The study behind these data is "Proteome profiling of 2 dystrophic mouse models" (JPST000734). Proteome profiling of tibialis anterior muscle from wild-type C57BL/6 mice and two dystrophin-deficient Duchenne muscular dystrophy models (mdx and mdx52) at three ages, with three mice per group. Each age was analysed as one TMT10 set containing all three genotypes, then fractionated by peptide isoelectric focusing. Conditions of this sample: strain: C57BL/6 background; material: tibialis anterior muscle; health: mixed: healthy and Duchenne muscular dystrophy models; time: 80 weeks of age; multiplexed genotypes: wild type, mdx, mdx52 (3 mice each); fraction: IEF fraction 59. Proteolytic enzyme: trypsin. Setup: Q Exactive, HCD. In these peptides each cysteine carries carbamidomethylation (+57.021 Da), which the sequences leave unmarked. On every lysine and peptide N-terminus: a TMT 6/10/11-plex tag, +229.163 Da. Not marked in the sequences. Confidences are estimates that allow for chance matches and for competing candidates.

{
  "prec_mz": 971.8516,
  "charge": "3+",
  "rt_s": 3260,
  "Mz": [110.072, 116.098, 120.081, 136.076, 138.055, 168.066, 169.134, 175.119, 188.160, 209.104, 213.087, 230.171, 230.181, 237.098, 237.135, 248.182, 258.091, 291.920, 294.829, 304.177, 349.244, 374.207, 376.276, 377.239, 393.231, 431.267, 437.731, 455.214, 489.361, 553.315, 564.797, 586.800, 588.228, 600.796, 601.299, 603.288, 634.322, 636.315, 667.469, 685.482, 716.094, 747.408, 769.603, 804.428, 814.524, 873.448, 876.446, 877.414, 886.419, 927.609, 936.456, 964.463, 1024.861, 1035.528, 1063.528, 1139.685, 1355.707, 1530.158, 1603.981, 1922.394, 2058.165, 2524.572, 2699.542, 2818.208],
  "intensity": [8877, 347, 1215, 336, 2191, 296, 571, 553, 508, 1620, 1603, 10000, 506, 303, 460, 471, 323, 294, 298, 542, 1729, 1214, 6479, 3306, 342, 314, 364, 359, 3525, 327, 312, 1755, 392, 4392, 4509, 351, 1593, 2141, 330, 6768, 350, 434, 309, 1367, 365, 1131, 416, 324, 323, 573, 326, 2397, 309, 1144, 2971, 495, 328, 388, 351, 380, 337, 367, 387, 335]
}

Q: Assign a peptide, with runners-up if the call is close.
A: FPCIGCVHAISTDSPDLEPVLK
Est. probability: 0.99

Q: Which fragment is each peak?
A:
mz,ion
110.07,H immonium
120.08,F immonium
209.10,int HA
213.09,int PD
230.17,intact tag
237.14,int VH
258.09,int PC
349.24,a1
376.28,y1
377.24,b1
455.21,int PDLE
489.36,y2
588.23,int PCIGC
600.80,b8++
601.30,b8++ 13C
634.32,b3
636.32,b9++
667.47,y4-H2O
685.48,y4
747.41,b4
804.43,b5
814.52,y5
927.61,y6
936.46,b15++
964.46,b6
1035.53,a7
1063.53,b7
1139.69,y8

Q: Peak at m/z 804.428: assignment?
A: Identity of m/z 804.428: b5 - the first 5 residues (FPCIG), charge 1+.